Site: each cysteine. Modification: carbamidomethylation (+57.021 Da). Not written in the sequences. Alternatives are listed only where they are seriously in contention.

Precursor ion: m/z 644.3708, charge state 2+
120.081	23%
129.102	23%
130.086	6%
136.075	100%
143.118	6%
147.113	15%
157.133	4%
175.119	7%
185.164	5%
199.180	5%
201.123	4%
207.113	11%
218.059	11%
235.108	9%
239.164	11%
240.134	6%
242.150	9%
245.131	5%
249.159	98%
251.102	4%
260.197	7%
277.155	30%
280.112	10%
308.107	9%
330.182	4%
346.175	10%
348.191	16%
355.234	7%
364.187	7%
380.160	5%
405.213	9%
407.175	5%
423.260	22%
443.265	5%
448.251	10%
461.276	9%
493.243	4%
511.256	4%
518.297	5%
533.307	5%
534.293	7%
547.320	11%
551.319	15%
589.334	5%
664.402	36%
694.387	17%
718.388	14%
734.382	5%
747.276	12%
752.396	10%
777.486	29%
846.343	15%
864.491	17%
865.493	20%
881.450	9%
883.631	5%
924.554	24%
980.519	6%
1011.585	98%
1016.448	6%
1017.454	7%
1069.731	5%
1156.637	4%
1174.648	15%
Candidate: LYSFLLQYLK
Probability correct: 0.99
Mods: none | Elemental formula: C65H98N12O15 | Monoisotopic mass: 1286.7275 Da | Precursor mass error: -0.3 ppm | Matched intensity: 71% | Protein match: Nucleolar protein 14 homolog (l(3)07882, Q9VEJ2) | Location: 471-480 | Organism: Drosophila melanogaster | Observed mass: 1286.727 Da | Residues the ladder does not order: none
Annotated peaks:
147.11,y1
260.20,y2
423.26,y3
551.32,y4
664.40,y5
777.49,y6
924.55,y7
1011.59,y8
1174.65,y9
277.16,b2
364.19,b3
511.26,b4
129.10,y1-18
130.09,y1-17
533.31,y4-18
534.29,y4-17
1156.64,y9-18
346.18,b3-18
493.24,b4-18
249.16,a2
207.11,int. SF-28
235.11,int. SF
242.15,int. LQ
251.10,int. YS
330.18,int. SFL-18
348.19,int. SFL
355.23,int. LLQ
405.21,int. LQY
461.28,int. SFLL
518.30,int. LLQY
120.08,imm F
136.08,imm Y

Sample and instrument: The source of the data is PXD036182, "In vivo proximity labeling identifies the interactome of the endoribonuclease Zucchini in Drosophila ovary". The sample was obtained from Drosophila melanogaster. The sample: material: ovary; genotype: transgenic Zucchini-TurboID; treatment: bait: Zucchini-TurboID; extract: streptavidin-enriched biotinylated peptides. Proteins were cut into peptides with trypsin. Instrument: Orbitrap Eclipse; fragmentation: HCD.